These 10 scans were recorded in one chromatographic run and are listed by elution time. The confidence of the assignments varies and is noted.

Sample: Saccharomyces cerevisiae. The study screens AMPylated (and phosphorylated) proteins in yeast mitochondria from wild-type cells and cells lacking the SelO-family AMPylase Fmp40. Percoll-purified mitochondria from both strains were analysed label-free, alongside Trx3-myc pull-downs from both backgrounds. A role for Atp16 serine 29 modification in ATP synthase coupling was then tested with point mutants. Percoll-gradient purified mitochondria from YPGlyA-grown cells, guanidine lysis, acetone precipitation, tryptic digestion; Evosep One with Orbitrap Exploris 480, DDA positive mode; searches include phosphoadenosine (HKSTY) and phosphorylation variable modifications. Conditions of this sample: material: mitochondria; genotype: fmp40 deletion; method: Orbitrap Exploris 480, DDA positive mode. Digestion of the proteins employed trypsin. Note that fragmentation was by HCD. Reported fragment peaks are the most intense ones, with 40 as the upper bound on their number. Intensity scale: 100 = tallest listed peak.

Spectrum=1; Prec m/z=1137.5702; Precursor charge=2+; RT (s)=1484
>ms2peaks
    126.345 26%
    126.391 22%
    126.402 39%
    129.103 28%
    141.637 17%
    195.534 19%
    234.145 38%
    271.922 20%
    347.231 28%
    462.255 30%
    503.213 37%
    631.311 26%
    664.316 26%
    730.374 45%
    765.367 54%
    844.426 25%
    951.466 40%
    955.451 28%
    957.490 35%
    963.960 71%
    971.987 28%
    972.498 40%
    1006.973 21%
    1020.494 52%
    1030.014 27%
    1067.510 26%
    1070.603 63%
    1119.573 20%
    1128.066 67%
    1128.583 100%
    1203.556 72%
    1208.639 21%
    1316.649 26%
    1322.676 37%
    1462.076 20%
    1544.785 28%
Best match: SKDGDKVNLLHDSVTSDDISK at M+1 [99%]
Modifications: none
Fragment annotation: 129.103 -> y1-H2O | 234.145 -> y2 | 347.231 -> y3 | 462.255 -> y4 | 503.213 -> b5 | 631.311 -> b6 | 664.316 -> y6 | 730.374 -> b7 | 765.367 -> y7 | 844.426 -> b8 | 951.466 -> y9 | 955.451 -> b18-NH3 2+ | 957.490 -> b9 | 963.960 -> b18 2+ | 971.987 -> y18 2+ | 1020.494 -> b19 2+ | 1070.603 -> b10 | 1128.066 -> precursor-H2O 2+ | 1203.556 -> y11 | 1316.649 -> y12 | 1322.676 -> b12

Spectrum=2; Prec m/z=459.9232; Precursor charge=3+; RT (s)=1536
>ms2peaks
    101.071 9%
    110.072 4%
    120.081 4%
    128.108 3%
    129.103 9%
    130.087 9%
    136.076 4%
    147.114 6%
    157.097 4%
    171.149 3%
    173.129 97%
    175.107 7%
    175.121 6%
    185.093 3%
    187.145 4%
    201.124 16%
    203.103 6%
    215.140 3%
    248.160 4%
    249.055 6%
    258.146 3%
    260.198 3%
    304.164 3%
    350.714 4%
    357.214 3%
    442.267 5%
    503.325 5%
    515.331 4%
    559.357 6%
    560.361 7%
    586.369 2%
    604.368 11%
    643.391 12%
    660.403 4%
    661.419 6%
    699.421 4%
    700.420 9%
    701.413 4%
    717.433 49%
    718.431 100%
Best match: YRPIITNNSATK [50%]; alternatively anything else [50%]
Fragment annotation: 129.103 -> y1-H2O | 130.087 -> y1-NH3 | 136.076 -> immonium Y | 147.114 -> y1 | 248.160 -> y2 | 643.391 -> b5

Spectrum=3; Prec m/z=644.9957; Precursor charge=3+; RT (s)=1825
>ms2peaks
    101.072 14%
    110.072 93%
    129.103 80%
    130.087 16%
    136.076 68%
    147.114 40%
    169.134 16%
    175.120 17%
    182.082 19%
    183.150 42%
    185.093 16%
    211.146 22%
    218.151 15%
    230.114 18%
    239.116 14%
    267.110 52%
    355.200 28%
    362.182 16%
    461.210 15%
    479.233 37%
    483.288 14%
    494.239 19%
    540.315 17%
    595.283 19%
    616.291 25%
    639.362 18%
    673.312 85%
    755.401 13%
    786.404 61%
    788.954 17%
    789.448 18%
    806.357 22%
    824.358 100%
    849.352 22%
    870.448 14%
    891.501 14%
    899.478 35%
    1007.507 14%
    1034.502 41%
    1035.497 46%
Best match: HELNTN[Deamidated]GGPIIIGHSMGGK [90%]
Modifications: deamidation on N6
Fragment annotation: 110.072 -> immonium H | 129.103 -> y1-H2O | 130.087 -> y1-NH3 | 147.114 -> y1 | 183.150 -> int PI-CO | 211.146 -> int PI | 239.116 -> a2 | 267.110 -> b2 | 362.182 -> b3-H2O | 461.210 -> b9 2+ | 479.233 -> y5 | 494.239 -> b4 | 595.283 -> b5 | 616.291 -> y6 | 673.312 -> y7 | 786.404 -> y8 | 824.358 -> b8 | 899.478 -> y9 | 1034.502 -> b10 | 1035.497 -> b10 M+1

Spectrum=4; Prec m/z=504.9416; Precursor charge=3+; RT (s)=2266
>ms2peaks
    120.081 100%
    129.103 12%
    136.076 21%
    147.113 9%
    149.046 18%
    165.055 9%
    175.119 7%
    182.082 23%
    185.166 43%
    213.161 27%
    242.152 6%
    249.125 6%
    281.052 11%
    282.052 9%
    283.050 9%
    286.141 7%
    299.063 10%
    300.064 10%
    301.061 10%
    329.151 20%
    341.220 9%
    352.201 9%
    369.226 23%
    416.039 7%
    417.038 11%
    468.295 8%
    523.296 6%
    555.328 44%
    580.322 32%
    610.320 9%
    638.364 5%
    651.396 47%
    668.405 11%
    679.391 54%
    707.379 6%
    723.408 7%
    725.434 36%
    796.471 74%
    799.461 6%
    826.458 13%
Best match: VDVRPALDSLDNAK [55%]; alternatively anything else [45%]
Fragment annotation: 129.103 -> y1-H2O | 147.113 -> y1 | 638.364 -> b6 | 707.379 -> y13 2+

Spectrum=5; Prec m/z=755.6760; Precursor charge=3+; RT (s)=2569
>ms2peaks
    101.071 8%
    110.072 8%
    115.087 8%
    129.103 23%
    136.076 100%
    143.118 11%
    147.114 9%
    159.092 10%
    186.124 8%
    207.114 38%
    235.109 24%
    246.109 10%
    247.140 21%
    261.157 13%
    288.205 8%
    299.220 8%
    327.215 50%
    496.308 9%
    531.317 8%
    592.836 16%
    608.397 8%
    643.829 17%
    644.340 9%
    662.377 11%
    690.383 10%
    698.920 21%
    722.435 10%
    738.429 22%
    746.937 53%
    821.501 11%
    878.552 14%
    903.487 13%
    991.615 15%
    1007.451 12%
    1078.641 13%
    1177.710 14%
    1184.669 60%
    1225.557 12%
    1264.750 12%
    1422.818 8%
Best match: YASDLYAQQPVESADGTWNK + a sodium ion in place of a proton (+21.982 Da) (site open) [35%]; alternatively anything else [65%]
Fragment annotation: 101.071 -> immonium Q | 129.103 -> y1-H2O | 136.076 -> immonium Y | 147.114 -> y1 | 159.092 -> immonium W | 207.114 -> a2 | 235.109 -> b2 | 261.157 -> y2 | 1007.451 -> y18-NH3 2+ | 1225.557 -> y11

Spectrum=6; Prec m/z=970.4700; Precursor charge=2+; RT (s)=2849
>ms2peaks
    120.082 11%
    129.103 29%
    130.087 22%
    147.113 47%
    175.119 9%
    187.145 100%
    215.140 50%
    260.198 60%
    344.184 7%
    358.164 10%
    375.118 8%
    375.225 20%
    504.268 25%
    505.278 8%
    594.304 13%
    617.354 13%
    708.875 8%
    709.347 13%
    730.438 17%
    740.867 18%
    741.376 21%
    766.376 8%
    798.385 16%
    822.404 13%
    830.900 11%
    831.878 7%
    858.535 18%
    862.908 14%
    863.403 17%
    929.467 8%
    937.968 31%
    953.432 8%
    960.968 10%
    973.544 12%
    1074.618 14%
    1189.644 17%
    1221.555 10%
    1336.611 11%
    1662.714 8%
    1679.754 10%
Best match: TLEDGSM[Oxidation]DTDKLIEDIK at M+1 [99%]
Modifications: oxidation on M7
Fragment annotation: 129.103 -> y1-H2O | 130.087 -> y1-NH3 | 147.113 -> y1 | 187.145 -> a2 | 215.140 -> b2 | 260.198 -> y2 | 344.184 -> b3 | 358.164 -> int LED | 375.225 -> y3 | 504.268 -> y4 | 617.354 -> y5 | 730.438 -> y6 | 740.867 -> y13 2+ | 798.385 -> y14 2+ | 830.900 -> y15-CH4SO 2+ | 858.535 -> y7 | 862.908 -> y15 2+ | 863.403 -> y15 2+ M+1 | 937.968 -> precursor-CH4SO 2+ | 960.968 -> precursor-H2O 2+ | 1074.618 -> y9 | 1189.644 -> y10 | 1662.714 -> b15-NH3 | 1679.754 -> b15

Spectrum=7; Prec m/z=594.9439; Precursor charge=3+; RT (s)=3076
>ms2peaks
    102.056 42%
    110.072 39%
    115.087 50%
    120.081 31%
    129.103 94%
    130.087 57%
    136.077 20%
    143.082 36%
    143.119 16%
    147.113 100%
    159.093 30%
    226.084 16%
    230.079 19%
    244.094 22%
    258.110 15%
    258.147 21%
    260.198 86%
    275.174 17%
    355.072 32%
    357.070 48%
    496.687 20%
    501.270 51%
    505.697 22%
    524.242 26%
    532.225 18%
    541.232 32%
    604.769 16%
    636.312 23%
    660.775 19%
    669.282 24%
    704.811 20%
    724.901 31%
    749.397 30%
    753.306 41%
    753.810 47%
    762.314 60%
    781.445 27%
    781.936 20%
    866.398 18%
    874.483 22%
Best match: ENLEVSGENVVEADLK plus a calcium ion in place of two protons (+37.947 Da), site not determined [40%]; alternatively anything else [60%]
Fragment annotation: 102.056 -> a1 | 129.103 -> y1-H2O | 130.087 -> y1-NH3 | 147.113 -> y1 | 226.084 -> b2-H2O | 244.094 -> b2 | 260.198 -> y2 | 704.811 -> y13-H2O 2+

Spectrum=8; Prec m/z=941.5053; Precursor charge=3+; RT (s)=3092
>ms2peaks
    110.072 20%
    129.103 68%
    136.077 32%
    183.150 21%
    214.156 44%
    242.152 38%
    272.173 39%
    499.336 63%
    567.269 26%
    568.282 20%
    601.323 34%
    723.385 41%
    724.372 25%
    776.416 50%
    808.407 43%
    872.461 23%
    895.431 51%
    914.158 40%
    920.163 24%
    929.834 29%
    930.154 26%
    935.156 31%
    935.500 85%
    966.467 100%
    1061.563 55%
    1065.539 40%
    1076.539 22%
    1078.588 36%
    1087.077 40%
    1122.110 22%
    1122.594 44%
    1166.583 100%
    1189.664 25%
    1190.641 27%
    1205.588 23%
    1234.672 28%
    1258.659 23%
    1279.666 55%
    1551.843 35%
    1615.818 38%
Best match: QILSHATDLVKPLAEESM[Oxidation]EVDKVPR at M+1 [90%]
Modifications: oxidation on M18
Fragment annotation: 110.072 -> immonium H | 214.156 -> a2 | 242.152 -> b2 | 272.173 -> y2 | 499.336 -> y4 | 808.407 -> y14 2+ | 872.461 -> y15 2+ | 935.156 -> precursor-H2O 3+ | 935.500 -> precursor-NH3 3+ | 1061.563 -> b10-NH3 | 1076.539 -> y9 | 1078.588 -> b10 | 1189.664 -> b11-NH3 | 1205.588 -> y10 | 1615.818 -> y14

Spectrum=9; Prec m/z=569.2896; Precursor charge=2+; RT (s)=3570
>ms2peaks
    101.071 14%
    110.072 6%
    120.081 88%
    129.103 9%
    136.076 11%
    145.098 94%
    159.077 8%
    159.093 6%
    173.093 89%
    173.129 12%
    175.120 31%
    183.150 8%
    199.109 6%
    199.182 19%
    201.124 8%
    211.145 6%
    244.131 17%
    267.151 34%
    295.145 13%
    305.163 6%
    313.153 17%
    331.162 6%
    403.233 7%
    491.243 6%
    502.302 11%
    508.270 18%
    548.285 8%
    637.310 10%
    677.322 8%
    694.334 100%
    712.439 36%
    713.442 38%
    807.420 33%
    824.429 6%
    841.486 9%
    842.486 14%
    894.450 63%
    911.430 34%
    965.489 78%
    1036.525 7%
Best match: TAASIGEWFR [99%]
Modifications: none
Fragment annotation: 120.081 -> immonium F | 145.098 -> a2 | 159.077 -> int AS | 159.093 -> immonium W | 173.093 -> b2 | 173.129 -> int SI-CO | 175.120 -> y1 | 201.124 -> int SI | 244.131 -> b3 | 305.163 -> y2-NH3 | 313.153 -> b4-H2O | 331.162 -> b4 | 491.243 -> y3-NH3 | 508.270 -> y3 | 637.310 -> y4 | 694.334 -> y5 | 807.420 -> y6 | 894.450 -> y7 | 965.489 -> y8 | 1036.525 -> y9

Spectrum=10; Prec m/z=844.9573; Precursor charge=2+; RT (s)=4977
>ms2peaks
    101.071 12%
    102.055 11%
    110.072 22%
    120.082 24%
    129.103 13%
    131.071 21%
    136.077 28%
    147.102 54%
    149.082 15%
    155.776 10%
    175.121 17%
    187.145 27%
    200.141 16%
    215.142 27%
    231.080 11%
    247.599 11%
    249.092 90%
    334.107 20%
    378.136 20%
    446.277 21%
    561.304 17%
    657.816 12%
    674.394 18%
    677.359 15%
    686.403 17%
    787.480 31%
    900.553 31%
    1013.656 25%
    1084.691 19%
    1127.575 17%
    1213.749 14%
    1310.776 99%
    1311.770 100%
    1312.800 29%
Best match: M[Oxidation]TEPEALLILDISAR at M+1 [99%]
Modifications: oxidation on M1
Fragment annotation: 102.055 -> immonium E | 175.121 -> y1 | 231.080 -> b2-H2O | 249.092 -> b2 | 378.136 -> b3 | 446.277 -> y4 | 561.304 -> y5 | 674.394 -> y6 | 787.480 -> y7 | 900.553 -> y8 | 1013.656 -> y9 | 1084.691 -> y10 | 1213.749 -> y11 | 1310.776 -> y12 | 1311.770 -> y12 M+1